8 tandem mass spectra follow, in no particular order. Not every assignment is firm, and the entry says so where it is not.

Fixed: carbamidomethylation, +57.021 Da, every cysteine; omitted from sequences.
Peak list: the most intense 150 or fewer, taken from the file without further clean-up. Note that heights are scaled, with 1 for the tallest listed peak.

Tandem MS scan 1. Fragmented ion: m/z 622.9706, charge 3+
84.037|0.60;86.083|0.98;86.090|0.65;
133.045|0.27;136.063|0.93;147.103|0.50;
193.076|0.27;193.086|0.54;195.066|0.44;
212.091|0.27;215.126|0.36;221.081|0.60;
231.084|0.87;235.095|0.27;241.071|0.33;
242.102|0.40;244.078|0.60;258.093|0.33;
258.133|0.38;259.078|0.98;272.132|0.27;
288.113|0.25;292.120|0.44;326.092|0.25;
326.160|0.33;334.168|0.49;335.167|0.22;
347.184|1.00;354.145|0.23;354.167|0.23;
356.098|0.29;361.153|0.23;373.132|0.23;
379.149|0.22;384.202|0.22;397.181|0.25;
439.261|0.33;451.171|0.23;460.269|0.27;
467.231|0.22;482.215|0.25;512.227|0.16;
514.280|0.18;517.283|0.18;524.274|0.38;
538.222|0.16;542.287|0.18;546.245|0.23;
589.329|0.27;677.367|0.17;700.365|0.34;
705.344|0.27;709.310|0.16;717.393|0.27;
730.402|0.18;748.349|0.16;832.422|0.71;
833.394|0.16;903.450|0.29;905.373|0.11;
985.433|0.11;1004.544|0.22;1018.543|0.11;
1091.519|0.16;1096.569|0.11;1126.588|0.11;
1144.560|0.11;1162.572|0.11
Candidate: EEIIGYASTADQELAEK
Match confidence: 90%
Formula: C80H127N19O32
Monoisotopic mass: 1865.8895 Da
Mass error: +0.3 ppm
Share of listed intensity explained: 16%
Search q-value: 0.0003
Fragment assignments:
354.167,b3-H2O
460.269,y4
524.274,b5-H2O
542.287,b5
589.329,y5
700.365,y6-NH3
705.344,b6
717.393,y6
832.422,y7
903.450,y8
1091.519,y10
1144.560,y11-H2O
1162.572,y11

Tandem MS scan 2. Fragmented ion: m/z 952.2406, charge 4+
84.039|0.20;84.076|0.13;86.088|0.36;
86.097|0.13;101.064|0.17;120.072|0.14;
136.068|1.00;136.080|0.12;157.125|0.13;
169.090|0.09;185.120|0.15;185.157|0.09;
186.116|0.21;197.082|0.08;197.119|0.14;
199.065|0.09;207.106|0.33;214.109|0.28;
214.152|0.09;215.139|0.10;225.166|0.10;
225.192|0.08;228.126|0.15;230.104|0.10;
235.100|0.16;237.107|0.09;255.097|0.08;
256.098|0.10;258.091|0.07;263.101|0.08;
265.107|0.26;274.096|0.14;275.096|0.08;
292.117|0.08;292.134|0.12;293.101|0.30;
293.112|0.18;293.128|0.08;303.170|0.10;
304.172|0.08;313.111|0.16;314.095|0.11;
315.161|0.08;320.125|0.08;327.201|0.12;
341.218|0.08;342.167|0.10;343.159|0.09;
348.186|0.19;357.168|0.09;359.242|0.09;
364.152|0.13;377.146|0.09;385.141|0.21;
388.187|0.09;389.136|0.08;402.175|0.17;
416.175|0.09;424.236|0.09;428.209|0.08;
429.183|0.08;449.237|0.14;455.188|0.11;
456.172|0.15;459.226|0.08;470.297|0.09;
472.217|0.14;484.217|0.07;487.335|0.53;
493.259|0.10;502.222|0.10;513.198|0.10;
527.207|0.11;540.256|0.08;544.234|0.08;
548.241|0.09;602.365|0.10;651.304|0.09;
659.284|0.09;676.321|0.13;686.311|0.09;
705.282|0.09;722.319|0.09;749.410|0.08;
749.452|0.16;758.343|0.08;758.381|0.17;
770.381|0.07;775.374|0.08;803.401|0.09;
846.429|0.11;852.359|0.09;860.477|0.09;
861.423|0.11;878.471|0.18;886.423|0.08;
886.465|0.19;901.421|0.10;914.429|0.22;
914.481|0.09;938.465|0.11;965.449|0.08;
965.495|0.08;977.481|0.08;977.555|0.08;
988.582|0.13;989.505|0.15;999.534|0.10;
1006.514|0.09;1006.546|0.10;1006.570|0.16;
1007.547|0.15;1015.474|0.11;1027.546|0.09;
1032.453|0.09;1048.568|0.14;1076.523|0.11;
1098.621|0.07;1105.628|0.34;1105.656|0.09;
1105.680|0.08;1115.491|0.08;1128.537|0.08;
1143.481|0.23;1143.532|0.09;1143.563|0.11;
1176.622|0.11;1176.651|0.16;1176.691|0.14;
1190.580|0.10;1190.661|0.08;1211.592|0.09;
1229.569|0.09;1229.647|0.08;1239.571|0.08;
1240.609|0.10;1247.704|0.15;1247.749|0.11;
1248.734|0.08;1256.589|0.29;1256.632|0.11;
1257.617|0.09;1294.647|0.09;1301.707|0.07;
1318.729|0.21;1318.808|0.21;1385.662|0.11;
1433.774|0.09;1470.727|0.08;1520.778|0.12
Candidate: LAYEINDFRDGFYQIVNVQSDAAAVQEFDRLAK
Match confidence: 90%
Formula: C171H257N45O54
Monoisotopic mass: 3804.8748 Da
Mass error: +15.4 ppm
Share of listed intensity explained: 15%
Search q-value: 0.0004
Fragment assignments:
86.097,immonium L/I
101.064,y2-NH3²⁺
348.186,b3
459.226,b4-H2O
487.335,y4
602.365,y5
860.477,y7-H2O
878.471,y7
914.429,b15-H2O²⁺
989.505,y8-NH3
1006.546,y8
1143.563,b19²⁺
1176.651,y10
1229.647,y11-H2O
1256.632,y22²⁺
1301.707,y12-NH3
1318.729,y12
1520.778,y14

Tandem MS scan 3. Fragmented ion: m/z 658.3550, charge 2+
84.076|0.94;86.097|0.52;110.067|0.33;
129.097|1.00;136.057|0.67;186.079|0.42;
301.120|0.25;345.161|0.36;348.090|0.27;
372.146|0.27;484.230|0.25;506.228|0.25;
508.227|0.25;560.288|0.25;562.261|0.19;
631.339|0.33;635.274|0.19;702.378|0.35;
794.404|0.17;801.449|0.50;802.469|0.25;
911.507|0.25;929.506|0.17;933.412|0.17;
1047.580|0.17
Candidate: [Gln->pyro-Glu]-QFKQVAADQGIK
Match confidence: 90%
Formula: C59H94N16O18
Monoisotopic mass: 1314.6932 Da
Mass error: +1.7 ppm
Share of listed intensity explained: 24%
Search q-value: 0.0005
Fragment assignments:
86.097,immonium L/I
631.339,y6
702.378,y7
801.449,y8
911.507,y9-H2O
929.506,y9

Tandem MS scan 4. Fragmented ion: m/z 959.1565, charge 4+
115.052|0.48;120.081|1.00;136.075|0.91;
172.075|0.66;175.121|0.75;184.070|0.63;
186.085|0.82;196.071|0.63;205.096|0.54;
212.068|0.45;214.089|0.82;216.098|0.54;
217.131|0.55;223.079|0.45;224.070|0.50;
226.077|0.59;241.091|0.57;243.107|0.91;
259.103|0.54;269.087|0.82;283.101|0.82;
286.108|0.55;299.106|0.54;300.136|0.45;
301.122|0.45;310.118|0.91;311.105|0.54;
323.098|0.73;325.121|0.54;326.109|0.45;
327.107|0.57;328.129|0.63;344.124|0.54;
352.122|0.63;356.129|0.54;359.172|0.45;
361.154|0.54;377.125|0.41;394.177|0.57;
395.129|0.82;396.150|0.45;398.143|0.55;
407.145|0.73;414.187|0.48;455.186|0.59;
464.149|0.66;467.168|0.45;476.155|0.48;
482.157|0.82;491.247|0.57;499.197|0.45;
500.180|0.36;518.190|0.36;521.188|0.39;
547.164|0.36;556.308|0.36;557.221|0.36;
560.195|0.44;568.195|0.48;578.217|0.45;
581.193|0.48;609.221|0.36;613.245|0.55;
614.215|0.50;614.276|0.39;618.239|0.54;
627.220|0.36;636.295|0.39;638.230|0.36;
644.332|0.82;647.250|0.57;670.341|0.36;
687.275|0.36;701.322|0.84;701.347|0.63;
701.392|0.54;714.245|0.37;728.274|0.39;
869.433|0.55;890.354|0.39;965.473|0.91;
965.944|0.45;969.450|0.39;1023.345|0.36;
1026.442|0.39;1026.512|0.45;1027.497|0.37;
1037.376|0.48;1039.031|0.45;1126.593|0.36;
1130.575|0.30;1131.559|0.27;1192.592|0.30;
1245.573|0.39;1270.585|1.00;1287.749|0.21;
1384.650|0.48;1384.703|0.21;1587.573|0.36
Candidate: NGGGSGSGGYNEGNSGGGQYFGGGQNDNPFGGNQNNQRR
Match confidence: 60%
Fragment assignments:
120.081,immonium F
136.075,immonium Y
172.075,b2
175.121,y1
212.068,b3-NH3
269.087,b4-NH3
499.197,b7-H2O
500.180,b7-NH3
613.245,b9-H2O
614.215,b9-NH3
670.341,y5-NH3
701.347,y12²⁺
890.354,b11-H2O
969.450,y8-NH3
1037.376,b12
1270.585,y11-NH3
1384.650,y12-NH3

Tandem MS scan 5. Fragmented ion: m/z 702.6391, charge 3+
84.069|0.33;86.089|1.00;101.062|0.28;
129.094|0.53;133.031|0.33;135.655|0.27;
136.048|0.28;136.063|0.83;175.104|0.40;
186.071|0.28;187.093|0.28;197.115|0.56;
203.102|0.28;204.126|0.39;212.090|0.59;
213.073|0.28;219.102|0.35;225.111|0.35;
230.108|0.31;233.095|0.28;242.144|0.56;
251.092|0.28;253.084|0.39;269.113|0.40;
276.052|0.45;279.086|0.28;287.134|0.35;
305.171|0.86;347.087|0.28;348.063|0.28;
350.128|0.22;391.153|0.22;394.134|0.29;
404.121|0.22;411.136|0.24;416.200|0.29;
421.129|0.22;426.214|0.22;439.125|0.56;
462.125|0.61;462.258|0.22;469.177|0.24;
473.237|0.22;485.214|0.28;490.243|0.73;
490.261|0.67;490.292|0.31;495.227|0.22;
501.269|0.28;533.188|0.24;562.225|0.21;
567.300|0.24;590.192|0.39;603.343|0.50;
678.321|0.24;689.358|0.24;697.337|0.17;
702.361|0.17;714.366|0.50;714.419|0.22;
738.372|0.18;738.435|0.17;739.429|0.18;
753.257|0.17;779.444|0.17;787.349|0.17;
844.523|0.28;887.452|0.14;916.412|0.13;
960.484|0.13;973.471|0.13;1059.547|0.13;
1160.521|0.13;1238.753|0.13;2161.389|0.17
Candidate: GACDADYCDYALQIGQTGK
Match confidence: 90%
Formula: C87H132N24O33S2
Monoisotopic mass: 2104.8830 Da
Mass error: +5.9 ppm
Share of listed intensity explained: 11%
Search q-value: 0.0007
Fragment assignments:
404.121,b4
473.237,y5-NH3
490.261,y5
590.192,b6
603.343,y6
714.366,y7-NH3
753.257,b7

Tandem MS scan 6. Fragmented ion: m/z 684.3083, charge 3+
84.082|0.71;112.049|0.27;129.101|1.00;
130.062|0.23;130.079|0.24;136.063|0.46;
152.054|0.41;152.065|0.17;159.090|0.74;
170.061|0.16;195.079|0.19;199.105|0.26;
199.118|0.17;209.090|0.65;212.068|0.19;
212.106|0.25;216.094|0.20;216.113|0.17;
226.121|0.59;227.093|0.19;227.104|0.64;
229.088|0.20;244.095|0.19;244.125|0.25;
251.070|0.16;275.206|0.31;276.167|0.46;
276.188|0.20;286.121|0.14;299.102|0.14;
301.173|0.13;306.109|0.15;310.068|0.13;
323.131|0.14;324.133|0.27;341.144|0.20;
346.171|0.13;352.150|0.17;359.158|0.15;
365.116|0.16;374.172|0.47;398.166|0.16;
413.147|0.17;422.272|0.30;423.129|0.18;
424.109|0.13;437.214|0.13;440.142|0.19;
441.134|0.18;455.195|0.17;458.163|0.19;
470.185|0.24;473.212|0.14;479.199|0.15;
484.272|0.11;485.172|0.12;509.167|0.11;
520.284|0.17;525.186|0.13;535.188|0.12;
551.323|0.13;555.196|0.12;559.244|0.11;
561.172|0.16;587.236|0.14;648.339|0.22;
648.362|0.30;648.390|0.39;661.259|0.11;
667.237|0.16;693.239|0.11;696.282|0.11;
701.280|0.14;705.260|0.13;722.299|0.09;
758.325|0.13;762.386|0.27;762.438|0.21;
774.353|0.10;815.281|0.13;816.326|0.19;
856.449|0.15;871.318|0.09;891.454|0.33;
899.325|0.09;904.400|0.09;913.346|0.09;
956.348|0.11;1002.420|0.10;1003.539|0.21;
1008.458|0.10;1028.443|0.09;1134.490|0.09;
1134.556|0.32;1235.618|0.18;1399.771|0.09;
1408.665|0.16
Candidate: DKDGGNNDTGWENPEFKK
Match confidence: 99%
Formula: C87H127N25O33
Monoisotopic mass: 2049.9028 Da
Mass error: +0.1 ppm
Share of listed intensity explained: 36%
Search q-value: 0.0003
Fragment assignments:
129.101,y1-H2O
159.090,immonium W
226.121,b2-H2O
227.104,b2-NH3
244.125,b2
275.206,y2
276.167,y4²⁺
341.144,b3-H2O
359.158,b3
374.172,int. PEF
398.166,b4-H2O
422.272,y3
455.195,b5-H2O
470.185,int. ENPE
551.323,y4
559.244,a6
587.236,b6
648.362,y5
701.280,b7
816.326,b8
891.454,y7
904.400,y16²⁺
1134.556,y9
1235.618,y10

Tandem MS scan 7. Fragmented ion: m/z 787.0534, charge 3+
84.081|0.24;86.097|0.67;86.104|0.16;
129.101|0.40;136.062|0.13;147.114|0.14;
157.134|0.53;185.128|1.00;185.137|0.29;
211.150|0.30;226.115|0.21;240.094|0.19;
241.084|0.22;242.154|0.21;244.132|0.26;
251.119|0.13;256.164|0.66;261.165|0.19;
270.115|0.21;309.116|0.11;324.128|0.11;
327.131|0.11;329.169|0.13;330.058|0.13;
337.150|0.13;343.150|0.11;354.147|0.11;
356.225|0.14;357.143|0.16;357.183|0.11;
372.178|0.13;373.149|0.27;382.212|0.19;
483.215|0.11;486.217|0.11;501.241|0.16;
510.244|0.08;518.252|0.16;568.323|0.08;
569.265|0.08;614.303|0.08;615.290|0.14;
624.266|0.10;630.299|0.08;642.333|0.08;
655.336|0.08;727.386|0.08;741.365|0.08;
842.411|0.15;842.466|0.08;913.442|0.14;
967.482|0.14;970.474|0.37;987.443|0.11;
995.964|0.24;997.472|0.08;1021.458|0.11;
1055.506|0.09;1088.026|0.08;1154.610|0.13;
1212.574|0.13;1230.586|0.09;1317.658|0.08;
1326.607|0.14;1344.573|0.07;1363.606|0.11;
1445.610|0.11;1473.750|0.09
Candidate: LAALGADIERVNDESASEQENK
Match confidence: 90%
Formula: C96H159N29O40
Monoisotopic mass: 2358.1299 Da
Mass error: +3.6 ppm
Share of listed intensity explained: 40%
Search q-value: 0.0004
Fragment assignments:
84.081,immonium K-NH3
86.097,immonium L/I
129.101,y1-H2O
147.114,y1
157.134,a2
185.128,b2
244.132,y2-NH3
251.119,y4-NH3²⁺
256.164,b3
501.241,y4-NH3
518.252,y4
987.443,y18-NH3²⁺
995.964,y18²⁺
1021.458,y9
1088.026,y20²⁺

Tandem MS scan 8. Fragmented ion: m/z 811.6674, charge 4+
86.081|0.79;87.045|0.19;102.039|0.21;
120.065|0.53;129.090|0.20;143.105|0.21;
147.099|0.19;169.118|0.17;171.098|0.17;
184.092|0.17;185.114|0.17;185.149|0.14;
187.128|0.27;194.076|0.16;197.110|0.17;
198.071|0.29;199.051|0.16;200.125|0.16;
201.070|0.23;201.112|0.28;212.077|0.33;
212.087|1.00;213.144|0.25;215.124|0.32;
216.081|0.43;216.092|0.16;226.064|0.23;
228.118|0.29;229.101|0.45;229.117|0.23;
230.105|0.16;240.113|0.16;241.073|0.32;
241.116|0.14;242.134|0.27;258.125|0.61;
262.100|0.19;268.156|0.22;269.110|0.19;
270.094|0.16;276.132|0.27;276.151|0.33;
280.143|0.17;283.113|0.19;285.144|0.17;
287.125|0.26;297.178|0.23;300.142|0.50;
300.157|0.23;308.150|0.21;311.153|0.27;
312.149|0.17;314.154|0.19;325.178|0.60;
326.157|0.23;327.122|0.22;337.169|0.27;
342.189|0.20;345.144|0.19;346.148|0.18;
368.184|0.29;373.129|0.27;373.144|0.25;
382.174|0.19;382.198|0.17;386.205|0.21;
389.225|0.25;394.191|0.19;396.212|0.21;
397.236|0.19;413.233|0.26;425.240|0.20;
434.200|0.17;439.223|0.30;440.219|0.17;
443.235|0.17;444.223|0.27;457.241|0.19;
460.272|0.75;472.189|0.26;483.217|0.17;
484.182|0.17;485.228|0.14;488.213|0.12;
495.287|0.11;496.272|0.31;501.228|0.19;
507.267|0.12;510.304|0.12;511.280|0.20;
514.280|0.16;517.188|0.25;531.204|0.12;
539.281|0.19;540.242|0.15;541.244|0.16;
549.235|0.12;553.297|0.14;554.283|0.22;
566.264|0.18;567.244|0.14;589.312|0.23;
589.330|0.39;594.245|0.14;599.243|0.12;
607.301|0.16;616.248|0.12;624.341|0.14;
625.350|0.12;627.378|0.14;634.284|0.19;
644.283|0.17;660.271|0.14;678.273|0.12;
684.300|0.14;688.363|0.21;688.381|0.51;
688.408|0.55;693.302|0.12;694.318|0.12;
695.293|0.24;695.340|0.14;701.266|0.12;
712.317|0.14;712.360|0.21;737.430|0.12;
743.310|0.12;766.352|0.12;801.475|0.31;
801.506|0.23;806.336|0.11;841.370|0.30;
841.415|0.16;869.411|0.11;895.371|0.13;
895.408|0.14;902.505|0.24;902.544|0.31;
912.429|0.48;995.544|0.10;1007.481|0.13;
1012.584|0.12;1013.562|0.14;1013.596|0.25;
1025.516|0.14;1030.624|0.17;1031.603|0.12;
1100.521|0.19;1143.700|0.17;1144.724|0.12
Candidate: GLNTAVGDEGGFAPNLGSNEEALQTIVEAIEK
Match confidence: 90%
Formula: C139H223N37O52
Monoisotopic mass: 3242.5943 Da
Mass error: +14.2 ppm
Share of listed intensity explained: 12%
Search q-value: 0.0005
Fragment assignments:
276.151,y2
368.184,b4-H2O
386.205,b4
439.223,b5-H2O
440.219,b5-NH3
457.241,b5
460.272,y4
507.267,y9-NH3²⁺
539.281,b6-NH3
589.312,y5
688.381,y6
801.475,y7
902.505,y8
1100.521,b12-H2O

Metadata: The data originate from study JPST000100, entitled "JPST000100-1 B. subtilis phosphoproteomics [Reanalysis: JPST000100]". Sample: Bacillus subtilis. Proteins were proteolysed with trypsin. Data acquired on TripleTOF 5600.